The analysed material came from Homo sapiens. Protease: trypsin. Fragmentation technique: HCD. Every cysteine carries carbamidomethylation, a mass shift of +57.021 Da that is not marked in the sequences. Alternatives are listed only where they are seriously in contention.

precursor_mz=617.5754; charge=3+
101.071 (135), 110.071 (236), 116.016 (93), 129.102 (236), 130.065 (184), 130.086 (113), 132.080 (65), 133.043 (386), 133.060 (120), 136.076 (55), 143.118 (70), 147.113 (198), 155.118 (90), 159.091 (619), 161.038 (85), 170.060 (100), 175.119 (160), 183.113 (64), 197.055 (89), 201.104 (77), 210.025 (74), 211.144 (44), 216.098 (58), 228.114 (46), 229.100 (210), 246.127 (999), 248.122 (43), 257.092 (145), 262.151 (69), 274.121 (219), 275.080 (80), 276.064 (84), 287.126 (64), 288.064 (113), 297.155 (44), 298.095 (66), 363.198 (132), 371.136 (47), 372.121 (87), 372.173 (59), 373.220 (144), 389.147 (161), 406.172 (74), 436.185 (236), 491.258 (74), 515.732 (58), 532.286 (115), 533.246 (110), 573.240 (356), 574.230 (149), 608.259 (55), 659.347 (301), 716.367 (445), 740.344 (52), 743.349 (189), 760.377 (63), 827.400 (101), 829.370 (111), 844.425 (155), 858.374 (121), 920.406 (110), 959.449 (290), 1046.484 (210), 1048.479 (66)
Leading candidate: CLN[Deamidated]CNDNTDGIHCEK - 85% or CLNCN[Deamidated]DNTDGIHCEK - 5%
Modifications: deamidation on N3
Monoisotopic mass: 1849.7029 Da
Precursor error: +0.8 ppm
Explained intensity: 39%
Bond coverage: 7 of 14
From protein: Laminin subunit gamma-2 (LAMC2, Q13753)
Protein positions: 53-67
Taxon: Homo sapiens
Order taken from the database: C1-L2, C4-T8, G10-I11, C13-E14
Matched peaks, taking the likeliest candidate:
  110.071 imm(H)
  129.102 y1-H2O
  130.086 y1-NH3
  133.043 a1
  147.113 y1
  246.127 a2
  274.121 b2
  287.126 y4^2
  371.136 b3-H2O
  372.121 b3-NH3
  372.173 y6^2
  389.147 b3
  436.185 y3
  573.240 y4
  743.349 y6
  858.374 y7